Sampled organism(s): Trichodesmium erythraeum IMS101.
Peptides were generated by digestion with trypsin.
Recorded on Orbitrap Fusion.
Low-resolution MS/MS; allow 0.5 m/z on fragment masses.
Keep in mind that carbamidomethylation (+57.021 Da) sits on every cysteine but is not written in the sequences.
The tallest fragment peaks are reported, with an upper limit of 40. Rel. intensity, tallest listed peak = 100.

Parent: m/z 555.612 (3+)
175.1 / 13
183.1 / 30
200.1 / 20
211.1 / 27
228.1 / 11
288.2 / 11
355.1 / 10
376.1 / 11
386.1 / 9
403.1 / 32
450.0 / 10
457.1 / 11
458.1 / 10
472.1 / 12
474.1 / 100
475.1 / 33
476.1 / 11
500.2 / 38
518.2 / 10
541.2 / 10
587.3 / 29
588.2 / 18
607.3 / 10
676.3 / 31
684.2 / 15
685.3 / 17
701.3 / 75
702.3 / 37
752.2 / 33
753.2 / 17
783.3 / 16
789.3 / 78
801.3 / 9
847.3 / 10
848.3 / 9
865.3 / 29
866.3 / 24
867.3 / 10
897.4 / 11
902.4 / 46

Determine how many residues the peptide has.
Peptide length = 14 residues.

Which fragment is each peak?
  474.1 y4+
  701.3 y6+
  702.3 y6+ M+1
  475.1 y4+ M+1
  752.2 b6+
  403.1 y3+
  865.3 b7+
  587.3 y5+
  753.2 b6+ M+1
  684.2 y6-NH3+
  175.1 y1+
  457.1 y8++ or y4-NH3+
  518.2 b4-H2O+
  355.1 b3-H2O+
  847.3 b7-H2O+
  386.1 y3-NH3+

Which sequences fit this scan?
KDEYSELVNIANNR (high, 99%)

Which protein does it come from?
Oxidoreductase-like (Tery_4981, Q10V29), residues 102 to 115.

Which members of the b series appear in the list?
b6 and b7.